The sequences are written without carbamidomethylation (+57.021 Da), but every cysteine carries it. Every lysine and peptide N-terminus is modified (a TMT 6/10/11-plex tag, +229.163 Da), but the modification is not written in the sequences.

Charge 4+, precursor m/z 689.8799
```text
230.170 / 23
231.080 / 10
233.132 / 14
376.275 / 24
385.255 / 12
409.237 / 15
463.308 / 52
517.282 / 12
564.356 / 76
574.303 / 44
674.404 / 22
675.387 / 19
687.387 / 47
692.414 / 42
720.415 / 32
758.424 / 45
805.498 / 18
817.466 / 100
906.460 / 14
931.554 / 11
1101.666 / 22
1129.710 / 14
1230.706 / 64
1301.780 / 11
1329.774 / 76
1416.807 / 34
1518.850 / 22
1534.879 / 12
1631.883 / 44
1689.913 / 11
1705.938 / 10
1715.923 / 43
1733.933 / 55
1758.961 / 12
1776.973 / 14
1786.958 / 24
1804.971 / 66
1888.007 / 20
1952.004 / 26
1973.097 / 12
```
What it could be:
  SAELNKEVSTN[+0.9840]TAM[+15.9949]IQTSK	90%
PTMs: deamidation on N11 and oxidation on M14 | Monoisotopic mass: 2755.4882 Da | Intensity explained: 62% | From protein: Keratin, type I cytoskeletal 13 (KRT13, P13646) | Precursor neutral mass: 2755.490 Da | Residues the ladder does not order: S1-E3, L4-K6, T10-T12
Fragment ions:
```text
230.170 / 23 (whole tag)
231.080 / 10 (unknown)
233.132 / 14 (unknown)
376.275 / 24 (y1)
385.255 / 12 (unknown)
409.237 / 15 (unknown)
463.308 / 52 (y2)
517.282 / 12 (b3)
564.356 / 76 (y3)
574.303 / 44 (unknown)
674.404 / 22 (y4-H2O)
675.387 / 19 (y4-NH3)
687.387 / 47 (unknown)
692.414 / 42 (y4)
720.415 / 32 (unknown)
758.424 / 45 (unknown)
805.498 / 18 (y5)
817.466 / 100 (unknown)
906.460 / 14 (unknown)
931.554 / 11 (unknown)
1101.666 / 22 (b6)
1129.710 / 14 (unknown)
1230.706 / 64 (b7)
1301.780 / 11 (a8)
1329.774 / 76 (b8)
1416.807 / 34 (b9)
1518.850 / 22 (unknown)
1534.879 / 12 (unknown)
1631.883 / 44 (unknown)
1689.913 / 11 (unknown)
1705.938 / 10 (a12)
1715.923 / 43 (b12-H2O)
1733.933 / 55 (b12)
1758.961 / 12 (unknown)
1776.973 / 14 (a13)
1786.958 / 24 (b13-H2O)
1804.971 / 66 (b13)
1888.007 / 20 (b14-CH4SO)
1952.004 / 26 (b14)
1973.097 / 12 (unknown)
```

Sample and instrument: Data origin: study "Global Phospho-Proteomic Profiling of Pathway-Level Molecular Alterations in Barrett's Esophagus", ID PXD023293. Sample: Homo sapiens. Recorded for this sample: material: esophageal biopsy; multiplexed: Barrett's esophagus, paired adjacent normal and non-Barrett's control biopsies. The proteins had been digested by trypsin. Instrument | Q Exactive HF-X. Fragment peaks have been charge-reduced to 1+ wherever their charge could be determined.